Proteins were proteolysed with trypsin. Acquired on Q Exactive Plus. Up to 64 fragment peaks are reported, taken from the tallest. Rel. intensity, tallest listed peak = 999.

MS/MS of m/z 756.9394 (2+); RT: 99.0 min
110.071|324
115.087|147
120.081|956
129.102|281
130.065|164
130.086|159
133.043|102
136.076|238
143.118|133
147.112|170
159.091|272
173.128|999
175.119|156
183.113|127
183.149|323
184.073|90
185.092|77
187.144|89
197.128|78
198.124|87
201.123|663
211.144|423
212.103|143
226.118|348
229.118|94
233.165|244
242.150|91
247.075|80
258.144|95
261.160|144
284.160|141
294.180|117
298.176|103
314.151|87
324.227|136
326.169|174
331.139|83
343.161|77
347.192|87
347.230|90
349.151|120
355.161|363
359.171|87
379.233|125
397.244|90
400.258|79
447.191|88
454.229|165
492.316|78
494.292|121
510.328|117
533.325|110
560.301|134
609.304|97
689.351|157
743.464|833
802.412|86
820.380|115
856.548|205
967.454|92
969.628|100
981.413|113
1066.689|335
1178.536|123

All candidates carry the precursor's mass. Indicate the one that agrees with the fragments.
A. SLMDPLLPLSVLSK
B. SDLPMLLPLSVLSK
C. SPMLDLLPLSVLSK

A, peptide SLMDPLLPLSVLSK. Matches among the b and y ions: 9 for A, 6 for B and 7 for C.

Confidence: 99%
Marked peaks: {"129.102": "y1-H2O", "130.086": "y1-NH3", "147.112": "y1", "173.128": "a2", "183.113": "b2-H2O", "201.123": "b2", "298.176": "int(PLS)", "314.151": "b3-H2O", "324.227": "int(PLL)", "326.169": "int(DPL)", "347.230": "y3", "397.244": "int(PLSV)", "447.191": "b4", "510.328": "int(PLSVL)", "533.325": "y5", "743.464": "y7", "856.548": "y8", "969.628": "y9", "1066.689": "y10"}